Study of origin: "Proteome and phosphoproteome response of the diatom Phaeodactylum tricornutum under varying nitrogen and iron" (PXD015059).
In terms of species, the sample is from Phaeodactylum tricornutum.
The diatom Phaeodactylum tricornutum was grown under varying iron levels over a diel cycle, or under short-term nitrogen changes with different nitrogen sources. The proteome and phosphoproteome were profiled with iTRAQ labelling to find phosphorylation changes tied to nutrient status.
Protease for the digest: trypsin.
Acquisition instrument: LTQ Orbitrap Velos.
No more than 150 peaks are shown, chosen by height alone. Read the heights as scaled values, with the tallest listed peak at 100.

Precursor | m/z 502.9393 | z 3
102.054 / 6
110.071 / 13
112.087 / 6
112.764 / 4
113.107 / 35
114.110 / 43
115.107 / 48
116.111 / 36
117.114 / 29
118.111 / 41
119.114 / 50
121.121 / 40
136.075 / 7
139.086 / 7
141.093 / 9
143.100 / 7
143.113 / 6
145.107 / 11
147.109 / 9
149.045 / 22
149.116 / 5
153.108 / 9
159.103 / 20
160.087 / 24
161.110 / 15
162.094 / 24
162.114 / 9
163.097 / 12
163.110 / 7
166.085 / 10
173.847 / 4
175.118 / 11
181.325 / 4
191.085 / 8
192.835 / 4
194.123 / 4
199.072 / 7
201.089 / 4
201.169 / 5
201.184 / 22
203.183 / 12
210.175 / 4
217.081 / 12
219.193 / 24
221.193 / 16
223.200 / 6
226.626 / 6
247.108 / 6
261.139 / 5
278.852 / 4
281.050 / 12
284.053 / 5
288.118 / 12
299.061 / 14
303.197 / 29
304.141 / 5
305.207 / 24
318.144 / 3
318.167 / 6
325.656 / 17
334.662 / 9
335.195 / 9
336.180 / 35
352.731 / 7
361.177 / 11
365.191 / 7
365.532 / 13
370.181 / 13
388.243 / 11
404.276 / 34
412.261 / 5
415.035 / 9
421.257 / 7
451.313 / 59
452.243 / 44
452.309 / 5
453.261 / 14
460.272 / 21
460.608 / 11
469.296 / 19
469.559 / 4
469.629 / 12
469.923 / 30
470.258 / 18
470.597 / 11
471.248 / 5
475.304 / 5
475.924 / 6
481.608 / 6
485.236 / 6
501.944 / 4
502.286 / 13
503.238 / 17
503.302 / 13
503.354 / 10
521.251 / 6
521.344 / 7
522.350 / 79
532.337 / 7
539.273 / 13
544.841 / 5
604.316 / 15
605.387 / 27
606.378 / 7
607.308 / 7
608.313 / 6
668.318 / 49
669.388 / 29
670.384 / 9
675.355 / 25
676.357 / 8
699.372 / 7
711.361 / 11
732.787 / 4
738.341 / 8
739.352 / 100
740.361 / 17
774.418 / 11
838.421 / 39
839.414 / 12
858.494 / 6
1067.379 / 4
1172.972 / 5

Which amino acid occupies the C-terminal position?
K (lysine).

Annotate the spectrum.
[(102.054, "imm E"), (113.107, "reporter ion"), (114.110, "reporter ion"), (115.107, "reporter ion"), (116.111, "reporter ion"), (117.114, "reporter ion"), (118.111, "reporter ion"), (119.114, "reporter ion"), (121.121, "reporter ion"), (288.118, "SEA internal"), (303.197, "y3-CH4SO²⁺"), (305.207, "intact tag"), (318.144, "AVM[+15.9949] internal"), (335.195, "y3²⁺"), (451.313, "y1"), (452.243, "b1"), (481.608, "precursor-CH4SO³⁺"), (522.350, "y2"), (539.273, "b2"), (604.316, "b3-CH4SO"), (605.387, "y3-CH4SO"), (668.318, "b3"), (669.388, "y3"), (675.355, "b4-CH4SO"), (676.357, "b4-CH4SO M+1"), (711.361, "a4"), (739.352, "b4"), (740.361, "b4 M+1"), (774.418, "b5-CH4SO"), (838.421, "b5")]

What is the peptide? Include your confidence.
1. [+304.2054]-M[+15.9949]SEAVM[+15.9949]AK[+304.2054] [99%]

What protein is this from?
6-phosphogluconate dehydrogenase NADP-binding domain-containing protein (PTTT1_LOCUS2294, A0A8J9X0U6), residues 115 to 122.

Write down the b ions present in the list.
b1, b2, b3, b4 and b5.

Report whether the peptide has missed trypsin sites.
None were missed.

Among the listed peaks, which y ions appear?
y1, y2 and y3.